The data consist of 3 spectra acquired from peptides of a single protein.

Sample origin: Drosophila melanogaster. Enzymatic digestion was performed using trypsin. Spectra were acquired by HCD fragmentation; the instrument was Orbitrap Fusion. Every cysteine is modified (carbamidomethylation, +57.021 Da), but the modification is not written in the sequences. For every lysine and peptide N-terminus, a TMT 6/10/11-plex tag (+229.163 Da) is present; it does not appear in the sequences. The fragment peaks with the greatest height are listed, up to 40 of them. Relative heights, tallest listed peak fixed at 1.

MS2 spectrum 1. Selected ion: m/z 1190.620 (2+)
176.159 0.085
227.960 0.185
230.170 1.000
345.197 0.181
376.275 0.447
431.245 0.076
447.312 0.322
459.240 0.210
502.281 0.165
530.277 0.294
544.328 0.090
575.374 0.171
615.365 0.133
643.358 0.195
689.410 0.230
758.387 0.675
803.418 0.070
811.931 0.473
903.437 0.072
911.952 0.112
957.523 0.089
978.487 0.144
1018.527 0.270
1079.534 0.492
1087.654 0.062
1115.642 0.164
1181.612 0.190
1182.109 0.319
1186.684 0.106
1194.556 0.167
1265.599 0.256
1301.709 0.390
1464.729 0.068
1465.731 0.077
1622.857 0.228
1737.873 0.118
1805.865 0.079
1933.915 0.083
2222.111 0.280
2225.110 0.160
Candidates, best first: {"DNAIDKADTCENQAK": "high"}
Annotated peaks:
176.159 0.085 unknown
227.960 0.185 unknown
230.170 1.000 whole tag
345.197 0.181 b1
376.275 0.447 y1
431.245 0.076 a2
447.312 0.322 y2
459.240 0.210 b2
502.281 0.165 a3
530.277 0.294 b3
544.328 0.090 int(DKA)
575.374 0.171 y3
615.365 0.133 a4
643.358 0.195 b4
689.410 0.230 y4
758.387 0.675 b5
803.418 0.070 y10-NH3++
811.931 0.473 y10++
903.437 0.072 b12++
911.952 0.112 unknown
957.523 0.089 unknown
978.487 0.144 y6
1018.527 0.270 y14++
1079.534 0.492 y7
1087.654 0.062 a6
1115.642 0.164 b6
1181.612 0.190 parent-H2O++
1182.109 0.319 parent-NH3++
1186.684 0.106 b7
1194.556 0.167 y8
1265.599 0.256 y9
1301.709 0.390 b8
1464.729 0.068 unknown
1465.731 0.077 unknown
1622.857 0.228 y10
1737.873 0.118 y11
1805.865 0.079 b12
1933.915 0.083 b13
2222.111 0.280 unknown
2225.110 0.160 unknown

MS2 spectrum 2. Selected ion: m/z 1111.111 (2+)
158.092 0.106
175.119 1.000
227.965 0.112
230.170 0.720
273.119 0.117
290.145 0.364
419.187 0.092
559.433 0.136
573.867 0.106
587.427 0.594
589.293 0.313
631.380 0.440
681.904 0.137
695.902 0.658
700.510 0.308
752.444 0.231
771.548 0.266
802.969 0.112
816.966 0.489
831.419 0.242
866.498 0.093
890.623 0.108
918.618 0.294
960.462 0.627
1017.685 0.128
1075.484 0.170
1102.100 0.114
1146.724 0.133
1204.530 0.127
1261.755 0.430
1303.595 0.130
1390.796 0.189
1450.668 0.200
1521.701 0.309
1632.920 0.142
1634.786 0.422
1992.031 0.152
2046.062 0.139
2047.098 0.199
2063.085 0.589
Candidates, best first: {"KLAFVEDELEVAEDR": "high"}
Annotated peaks:
158.092 0.106 y1-NH3
175.119 1.000 y1
227.965 0.112 unknown
230.170 0.720 whole tag
273.119 0.117 y2-NH3
290.145 0.364 y2
419.187 0.092 y3
559.433 0.136 a1
573.867 0.106 unknown
587.427 0.594 b1
589.293 0.313 y5
631.380 0.440 b7++
681.904 0.137 unknown
695.902 0.658 b8++
700.510 0.308 b2
752.444 0.231 b9++
771.548 0.266 b3
802.969 0.112 unknown
816.966 0.489 b10++
831.419 0.242 y7
866.498 0.093 b11++
890.623 0.108 a4
918.618 0.294 b4
960.462 0.627 y8
1017.685 0.128 b5
1075.484 0.170 y9
1102.100 0.114 parent-H2O++
1146.724 0.133 b6
1204.530 0.127 y10
1261.755 0.430 b7
1303.595 0.130 y11
1390.796 0.189 b8
1450.668 0.200 y12
1521.701 0.309 y13
1632.920 0.142 b10
1634.786 0.422 y14
1992.031 0.152 unknown
2046.062 0.139 unknown
2047.098 0.199 b14
2063.085 0.589 unknown

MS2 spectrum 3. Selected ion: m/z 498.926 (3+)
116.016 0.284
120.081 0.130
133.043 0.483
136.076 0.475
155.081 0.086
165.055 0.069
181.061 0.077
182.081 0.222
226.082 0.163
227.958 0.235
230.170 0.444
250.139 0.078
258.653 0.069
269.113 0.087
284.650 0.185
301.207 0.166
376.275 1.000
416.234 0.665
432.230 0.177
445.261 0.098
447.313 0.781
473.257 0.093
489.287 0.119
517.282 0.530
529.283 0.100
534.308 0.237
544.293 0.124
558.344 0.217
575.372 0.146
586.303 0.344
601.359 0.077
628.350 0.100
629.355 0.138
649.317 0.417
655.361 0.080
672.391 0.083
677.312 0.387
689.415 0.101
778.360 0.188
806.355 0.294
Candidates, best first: {"ADTCENQAK": "high"}
Annotated peaks:
116.016 0.284 unknown
120.081 0.130 unknown
133.043 0.483 immonium C(cam)
136.076 0.475 unknown
155.081 0.086 unknown
165.055 0.069 unknown
181.061 0.077 unknown
182.081 0.222 unknown
226.082 0.163 unknown
227.958 0.235 unknown
230.170 0.444 whole tag
250.139 0.078 unknown
258.653 0.069 unknown
269.113 0.087 unknown
284.650 0.185 unknown
301.207 0.166 b1
376.275 1.000 y1
416.234 0.665 b2
432.230 0.177 unknown
445.261 0.098 unknown
447.313 0.781 y2
473.257 0.093 unknown
489.287 0.119 a3
517.282 0.530 b3
529.283 0.100 unknown
534.308 0.237 unknown
544.293 0.124 unknown
558.344 0.217 y3-NH3
575.372 0.146 y3
586.303 0.344 unknown
601.359 0.077 unknown
628.350 0.100 unknown
629.355 0.138 unknown
649.317 0.417 a4
655.361 0.080 unknown
672.391 0.083 y4-NH3
677.312 0.387 b4
689.415 0.101 y4
778.360 0.188 a5
806.355 0.294 b5

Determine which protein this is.
Tropomyosin-2 (Tm2, P09491).

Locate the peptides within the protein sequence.
DNAIDKADTCENQAK (16-30), ADTCENQAK (22-30), KLAFVEDELEVAEDR (168-182).

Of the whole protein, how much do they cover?
The coverage comes to 30 of 284 residues, or 11%.